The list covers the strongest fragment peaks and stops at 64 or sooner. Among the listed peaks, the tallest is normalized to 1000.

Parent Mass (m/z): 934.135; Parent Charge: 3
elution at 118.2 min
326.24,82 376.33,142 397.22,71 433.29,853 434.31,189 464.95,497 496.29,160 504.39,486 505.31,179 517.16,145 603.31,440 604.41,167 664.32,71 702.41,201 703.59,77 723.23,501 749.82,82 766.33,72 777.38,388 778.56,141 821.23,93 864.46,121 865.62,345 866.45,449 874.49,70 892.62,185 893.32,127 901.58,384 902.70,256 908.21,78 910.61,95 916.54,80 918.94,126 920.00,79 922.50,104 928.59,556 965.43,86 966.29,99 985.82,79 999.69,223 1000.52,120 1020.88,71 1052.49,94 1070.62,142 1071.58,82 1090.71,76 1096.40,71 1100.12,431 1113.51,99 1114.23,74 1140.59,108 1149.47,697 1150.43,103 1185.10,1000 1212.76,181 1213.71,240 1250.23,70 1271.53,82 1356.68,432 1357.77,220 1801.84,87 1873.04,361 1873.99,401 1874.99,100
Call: [TMT6plex]-DGDFLSTSC[Carbamidomethyl]GSPNYAAPEVVAGK[TMT6plex]
Conf.: very strong
Other contenders: n/a
Modified residues: a TMT 6/10/11-plex tag on the N-terminus, carbamidomethylation on C9 and a TMT 6/10/11-plex tag on K23
Chemical formula: C116[13C]8H192N28[15N]2O41S
Calculated mass: 2799.3791 Da
Bond coverage: 18 of 22
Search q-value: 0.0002
Source protein: non-specific serine/threonine protein kinase (PAPYR_9406, A0ABQ8UE45)
Observed mass: 2799.383 Da
Fragment ions:
376.33  y1
433.29  y2
504.39  y3
603.31  y4
702.41  y5
928.59  y7
464.95  y7 2+
999.69  y8
1070.62  y9
723.23  y12 2+
766.33  y13 2+
918.94  y16 2+
517.16  b3
664.32  b4
777.38  b5
864.46  b6
965.43  b7
1052.49  b8
1212.76  b9
1356.68  b11
865.62  b14 2+
1801.84  b15
901.58  b15 2+
1873.04  b16
985.82  b17 2+
1149.47  b20 2+
910.61  y7-H2O
892.62  b15-H2O 2+
1090.71  b19-H2O 2+
434.31  y2 M+1
505.31  y3 M+1
604.41  y4 M+1
703.59  y5 M+1
778.56  b5 M+1
1000.52  y8 M+1
1071.58  y9 M+1
1357.77  b11 M+1
1873.99  b16 M+1

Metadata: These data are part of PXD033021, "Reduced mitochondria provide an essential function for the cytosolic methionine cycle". This one is from Paratrimastix pyriformis. The sample: material: cells; tmt channels: differential centrifugation subcellular fractions (LOPIT). The digesting enzyme was trypsin. Tandem mass spectra were obtained on Orbitrap Fusion by means of CID fragmentation. Fragments were measured at unit resolution, so match them within 0.5 m/z.